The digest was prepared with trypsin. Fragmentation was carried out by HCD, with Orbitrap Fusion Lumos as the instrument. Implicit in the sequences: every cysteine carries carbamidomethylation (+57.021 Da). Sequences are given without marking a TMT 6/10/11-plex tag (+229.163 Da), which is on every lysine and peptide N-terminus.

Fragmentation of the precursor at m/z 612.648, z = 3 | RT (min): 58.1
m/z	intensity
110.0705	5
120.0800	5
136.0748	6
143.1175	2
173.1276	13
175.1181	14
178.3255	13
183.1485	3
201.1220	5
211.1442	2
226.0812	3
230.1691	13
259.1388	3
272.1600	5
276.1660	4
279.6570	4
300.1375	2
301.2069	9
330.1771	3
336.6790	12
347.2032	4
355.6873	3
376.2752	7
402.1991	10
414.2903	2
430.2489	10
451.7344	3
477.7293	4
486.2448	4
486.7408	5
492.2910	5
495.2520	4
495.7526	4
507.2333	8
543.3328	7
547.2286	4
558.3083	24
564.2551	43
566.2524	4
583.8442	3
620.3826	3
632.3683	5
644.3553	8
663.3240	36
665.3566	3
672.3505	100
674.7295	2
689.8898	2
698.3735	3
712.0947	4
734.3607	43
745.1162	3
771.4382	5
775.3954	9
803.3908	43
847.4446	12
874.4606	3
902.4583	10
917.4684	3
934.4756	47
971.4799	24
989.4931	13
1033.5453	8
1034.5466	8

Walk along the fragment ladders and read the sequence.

The precursor is at m/z 612.648, its charge is 3+, and its neutral mass is 1834.922 Da.

The y series goes from the C-terminus, and its starting value is water plus a proton (19.018):
y1 175.1181: +156.1003 = R
y2 276.1660: +101.0479 = T
y3 347.2032: +71.0372 = A
y4 507.2333: +160.0301 = C(+57.02)
y5 564.2551: +57.0218 = G
y6 663.3240: +99.0689 = V
y7 734.3607: +71.0367 = A
y8 847.4446: +113.0839 = L/I
y9 934.4756: +87.0310 = S
y10 1033.5453: +99.0697 = V
Step from the final y ion to the whole peptide (MH+): 802.38 = a gap, left open

b-ion ladder, read starting at the N-terminus, from a single proton (1.007):
b1 301.2069: +300.1996 = A with the terminal +229.16
b2 430.2489: +129.0420 = E
b3 558.3083: +128.0594 = Q
b4 672.3505: +114.0422 = N
b5 803.3908: +131.0403 = M
b6 902.4583: +99.0675 = V
b7 989.4931: +87.0348 = S

AEQNMVSIAVGCATR is the matched peptide, and its calculated mass is 1834.923 Da. The ladders do not distinguish L from I.

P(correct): 0.99
Fragment ions: y1 = 175.1181, y2 = 276.1660, y3 = 347.2032, y4 = 507.2333, y5 = 564.2551, y6 = 663.3240, y7 = 734.3607, y8 = 847.4446, y9 = 934.4756, y10 = 1033.5453, b1 = 301.2069, b2 = 430.2489, b3 = 558.3083, b4 = 672.3505, b5 = 803.3908, b6 = 902.4583, b7 = 989.4931, y2-NH3 = 259.1388, y3-NH3 = 330.1771, y5-NH3 = 547.2286, b7-H2O = 971.4799, a4 = 644.3553, a5 = 775.3954, a6 = 874.4606, internal-SI-CO = 173.1276, internal-SI = 201.1220, internal-SIA = 272.1600, intact tag = 230.1691, y10 isotope = 1034.5466